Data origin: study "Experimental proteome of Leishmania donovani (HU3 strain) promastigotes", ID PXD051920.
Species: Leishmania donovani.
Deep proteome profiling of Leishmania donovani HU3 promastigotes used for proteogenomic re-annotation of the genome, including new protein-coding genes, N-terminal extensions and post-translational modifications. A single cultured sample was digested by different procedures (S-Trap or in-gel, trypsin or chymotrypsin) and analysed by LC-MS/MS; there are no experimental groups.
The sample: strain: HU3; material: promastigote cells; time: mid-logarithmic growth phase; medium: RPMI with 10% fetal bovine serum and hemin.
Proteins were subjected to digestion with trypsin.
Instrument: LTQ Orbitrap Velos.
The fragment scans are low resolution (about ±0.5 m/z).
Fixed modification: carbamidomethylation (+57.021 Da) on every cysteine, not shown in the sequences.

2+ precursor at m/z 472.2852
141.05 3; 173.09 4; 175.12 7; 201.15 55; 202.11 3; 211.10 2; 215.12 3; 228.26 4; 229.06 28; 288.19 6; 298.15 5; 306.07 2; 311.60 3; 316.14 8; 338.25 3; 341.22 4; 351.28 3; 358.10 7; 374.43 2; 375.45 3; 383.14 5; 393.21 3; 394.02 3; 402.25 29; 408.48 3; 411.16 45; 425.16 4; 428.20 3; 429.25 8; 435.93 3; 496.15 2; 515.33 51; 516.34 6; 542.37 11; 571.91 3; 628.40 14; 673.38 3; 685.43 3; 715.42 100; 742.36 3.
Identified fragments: 175.12: y1, 201.15: a2, 211.10: b2-H2O, 229.06: b2, 298.15: b3-H2O, 316.14: b3, 402.25: y3, 411.16: b4-H2O, 429.25: b4, 515.33: y4, 516.34: y4 isotope, 542.37: b5, 628.40: y5, 715.42: y6
Interpretation: DISIINLR
P(correct): 99%
PTMs: none; Calculated mass: 942.5498 Da; Intensity explained: 81%; Cleavages seen: 5 of 7; Protein: Eukaryotic translation initiation factor eIF2A family protein (CGC20_37435, A0A3S7WUM3); Organism: Leishmania donovani; Neutral mass: 942.556 Da